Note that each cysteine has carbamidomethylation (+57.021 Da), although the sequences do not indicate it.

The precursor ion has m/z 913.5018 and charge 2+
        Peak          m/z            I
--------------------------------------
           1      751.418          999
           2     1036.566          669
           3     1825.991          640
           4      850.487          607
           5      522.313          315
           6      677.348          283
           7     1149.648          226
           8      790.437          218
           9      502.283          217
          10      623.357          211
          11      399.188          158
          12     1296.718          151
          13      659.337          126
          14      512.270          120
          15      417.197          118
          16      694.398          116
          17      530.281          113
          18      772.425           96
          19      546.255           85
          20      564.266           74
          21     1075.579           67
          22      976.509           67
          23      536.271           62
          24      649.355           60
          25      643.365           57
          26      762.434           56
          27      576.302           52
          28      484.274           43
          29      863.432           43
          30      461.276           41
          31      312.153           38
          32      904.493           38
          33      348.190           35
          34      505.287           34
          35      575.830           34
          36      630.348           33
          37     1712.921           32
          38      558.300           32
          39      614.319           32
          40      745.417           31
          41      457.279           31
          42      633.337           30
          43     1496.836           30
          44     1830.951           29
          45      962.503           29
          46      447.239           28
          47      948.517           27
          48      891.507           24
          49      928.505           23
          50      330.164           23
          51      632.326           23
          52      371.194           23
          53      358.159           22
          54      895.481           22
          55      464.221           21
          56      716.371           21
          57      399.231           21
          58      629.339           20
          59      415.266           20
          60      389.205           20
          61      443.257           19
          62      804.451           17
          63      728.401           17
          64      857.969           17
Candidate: LTDSLFLWVGATPHLR, confident, 99%
PTMs: none; Molecular formula: C86H132N22O22; Calculated mass: 1824.9887 Da; Mass error: +0.2 ppm; Backbone bonds with an ion: 11 of 15; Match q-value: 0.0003; From protein: Proteasome assembly chaperone 4 (Psmg4, P0C7N9); Residues: 33-48; Taxon: Mus musculus; Precursor neutral mass: 1824.989 Da; Order not shown by the fragments: T2-D3, P13-R16
Annotation: 312.153 -> b3-H2O | 330.164 -> b3 | 348.190 -> internal SLF | 389.205 -> a4 | 399.188 -> b4-H2O | 417.197 -> b4 | 447.239 -> internal FLW | 461.276 -> internal SLFL | 502.283 -> a5 | 505.287 -> y4-NH3 | 512.270 -> b5-H2O | 522.313 -> y4 | 530.281 -> b5 | 623.357 -> y5 | 649.355 -> a6 | 659.337 -> b6-H2O | 677.348 -> b6 | 694.398 -> y6 | 751.418 -> y7 | 762.434 -> a7 | 772.425 -> b7-H2O | 790.437 -> b7 | 850.487 -> y8 | 904.493 -> parent-H2O^2+ | 948.517 -> a8 | 976.509 -> b8 | 1036.566 -> y9 | 1075.579 -> b9 | 1149.648 -> y10 | 1296.718 -> y11 | 1496.836 -> y13 | 1712.921 -> y15 | 1825.991 -> parent

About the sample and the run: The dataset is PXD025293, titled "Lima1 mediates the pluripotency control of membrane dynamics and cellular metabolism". The sample derives from Mus musculus. The sample: treatment: proximity-dependent biotinylation of Lima1 interactors; extract: anti-biotin antibody enrichment of biotinylated peptides. Digestion: trypsin. The data come from timsTOF Pro. Processing: isotope clusters collapsed and converted to charge 1; other peaks left as measured.